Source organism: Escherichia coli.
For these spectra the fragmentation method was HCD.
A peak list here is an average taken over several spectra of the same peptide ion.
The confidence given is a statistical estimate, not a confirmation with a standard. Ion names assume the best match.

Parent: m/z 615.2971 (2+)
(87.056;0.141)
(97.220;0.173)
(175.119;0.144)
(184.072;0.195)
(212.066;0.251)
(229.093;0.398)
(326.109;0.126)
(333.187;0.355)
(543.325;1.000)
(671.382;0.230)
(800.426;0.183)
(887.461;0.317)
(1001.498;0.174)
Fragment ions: a_1 (87.056), y_1 (175.119), b_2-NH3 (212.066), b_2 (229.093), b_3-NH3 (326.109), y_3 (333.187), y_5 (543.325), y_6 (671.382), y_7 (800.426), y_8 (887.461), y_9 (1001.498)
Ranked matches: {"NNNSEQPIGTR": "secure"}
Elemental formula: C48H80N18O20 | Explained intensity: 90% | Cleavages seen: 7 of 10